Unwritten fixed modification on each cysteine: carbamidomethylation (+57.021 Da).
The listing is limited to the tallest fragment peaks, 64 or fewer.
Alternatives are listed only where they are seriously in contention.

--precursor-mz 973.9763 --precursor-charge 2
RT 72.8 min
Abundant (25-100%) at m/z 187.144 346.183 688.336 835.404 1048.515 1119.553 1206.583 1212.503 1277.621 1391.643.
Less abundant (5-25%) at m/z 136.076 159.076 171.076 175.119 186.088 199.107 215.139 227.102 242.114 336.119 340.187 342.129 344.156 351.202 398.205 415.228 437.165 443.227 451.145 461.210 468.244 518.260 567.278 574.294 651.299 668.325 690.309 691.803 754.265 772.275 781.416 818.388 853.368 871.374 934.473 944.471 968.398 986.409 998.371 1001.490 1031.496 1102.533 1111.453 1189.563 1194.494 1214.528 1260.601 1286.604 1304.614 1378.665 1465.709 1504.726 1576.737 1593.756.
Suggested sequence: TGQGVISW(+15.99)TGYLTTDGFK
ID confidence: 0.90
Precursor error: -2.1 ppm; Intensity explained: 19%; Backbone bonds with an ion: 12 of 17; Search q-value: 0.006; Protein match: Outer membrane protein (PBR_0330, D8DXY1); Residues: 212-229; Species: Segatella baroniae; Precursor neutral mass: 1945.938 Da
Fragment annotation: 1391.643 (y12); 1504.726 (y13); 1102.533 (y10); 1286.604 (y11-H2O); 136.076 (Imm-Y); 1001.490 (y9); 668.325 (y6); 344.156 (b4); 443.227 (b5); 415.228 (a5); 159.076 (b2); 944.471 (y8); 651.299 (y6-NH3); 781.416 (y7); 351.202 (y3); 567.278 (y5); 1304.614 (y11)

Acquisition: This sample is of Segatella baroniae B14 origin. Recorded for this sample: strain: B14; material: cells; medium: M2-B. Digestion: trypsin. Recorded with HCD fragmentation (instrument: Q Exactive HF).